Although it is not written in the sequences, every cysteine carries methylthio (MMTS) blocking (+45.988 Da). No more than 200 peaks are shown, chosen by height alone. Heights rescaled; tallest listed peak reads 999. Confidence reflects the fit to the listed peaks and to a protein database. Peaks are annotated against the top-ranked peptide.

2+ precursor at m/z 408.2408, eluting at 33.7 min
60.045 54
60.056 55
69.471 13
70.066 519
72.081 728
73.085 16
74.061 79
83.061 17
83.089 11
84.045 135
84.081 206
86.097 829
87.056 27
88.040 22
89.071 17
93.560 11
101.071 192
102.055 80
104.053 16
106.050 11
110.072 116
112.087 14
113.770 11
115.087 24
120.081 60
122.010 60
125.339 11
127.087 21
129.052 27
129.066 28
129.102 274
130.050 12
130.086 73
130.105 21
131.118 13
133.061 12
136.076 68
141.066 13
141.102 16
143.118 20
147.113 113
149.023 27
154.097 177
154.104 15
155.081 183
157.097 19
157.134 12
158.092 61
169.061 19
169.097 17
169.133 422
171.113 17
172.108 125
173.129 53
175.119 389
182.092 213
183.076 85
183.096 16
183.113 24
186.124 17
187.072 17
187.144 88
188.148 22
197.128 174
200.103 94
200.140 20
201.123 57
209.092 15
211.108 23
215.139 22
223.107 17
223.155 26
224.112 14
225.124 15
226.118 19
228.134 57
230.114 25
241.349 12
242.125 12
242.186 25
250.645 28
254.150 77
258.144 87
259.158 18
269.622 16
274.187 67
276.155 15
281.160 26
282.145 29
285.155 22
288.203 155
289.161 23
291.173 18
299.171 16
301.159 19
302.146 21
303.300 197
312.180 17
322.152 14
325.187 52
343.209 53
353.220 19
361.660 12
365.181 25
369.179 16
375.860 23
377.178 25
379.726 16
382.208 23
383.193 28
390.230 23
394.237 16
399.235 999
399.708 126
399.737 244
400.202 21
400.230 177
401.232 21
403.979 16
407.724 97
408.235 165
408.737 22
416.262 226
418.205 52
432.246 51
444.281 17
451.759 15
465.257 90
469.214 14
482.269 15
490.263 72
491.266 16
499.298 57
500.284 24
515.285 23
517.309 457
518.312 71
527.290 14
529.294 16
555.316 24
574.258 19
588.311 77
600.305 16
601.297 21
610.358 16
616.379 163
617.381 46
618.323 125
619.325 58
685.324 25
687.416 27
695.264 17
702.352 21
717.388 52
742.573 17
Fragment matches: 175.119 -> y1; 288.203 -> y2; 416.262 -> y3; 517.309 -> y4; 259.158 -> y4++; 616.379 -> y5; 687.416 -> y6; 200.103 -> b2; 299.171 -> b3; 158.092 -> y1-NH3; 499.298 -> y4-H2O; 500.284 -> y4-NH3; 250.645 -> y4-NH3++; 182.092 -> b2-H2O; 183.076 -> b2-NH3; 281.160 -> b3-H2O; 282.145 -> b3-NH3; 382.208 -> b4-H2O; 383.193 -> b4-NH3; 101.071 -> a1; 172.108 -> a2; 399.235 -> parent-H2O++; 143.118 -> internal-AV-CO; 171.113 -> internal-AV; 173.129 -> internal-VT-CO; 183.113 -> internal-VT-H2O; 201.123 -> internal-VT; 230.114 -> internal-TQ; 72.081 -> imm(V); 74.061 -> imm(T); 84.045 -> imm(Q-NH3); 86.097 -> imm(L/I); 112.087 -> imm(R-NH3); 73.085 -> imm(V) M+1; 183.096 -> b2-H2O M+1; 399.737 -> parent-H2O++ M+1; 518.312 -> y4 M+1; 617.381 -> y5 M+1
Potential peptides: {"QAVTQLR": "confident"}
Mods: none
Chemical formula: C34H62N12O11
Calculated monoisotopic mass: 814.4661 Da
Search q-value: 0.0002
Protein match: Centrosomal protein of 55 kDa (Cep55, Q8BT07)
Organism: Mus musculus
Precursor neutral mass: 814.467 Da

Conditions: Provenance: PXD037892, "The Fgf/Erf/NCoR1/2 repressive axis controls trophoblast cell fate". The sample derives from Mus musculus. The study asks how Fgf/Erk signalling inhibition in mouse trophoblast stem cells turns the repressor Erf into a partner of the NCoR1/2 co-repressor complex to drive differentiation. Flag-tagged Erf or Tbl1x was pulled down from nuclear extracts of PD0325901-treated cells and interactors were identified by mass spectrometry. These two runs are Tbl1x-3xFlag pull-downs after PD treatment. Sample details: strain: TSGFP trophoblast stem cell line; material: trophoblast stem cells; genotype: Tbl1x-3xFlag overexpression; treatment: PD0325901; dose: 3 µM; extract: anti-FLAG co-immunoprecipitation of nuclear extract, on-bead digest; method: Q Exactive HF. For digestion, trypsin was used. Fragmentation was done with HCD.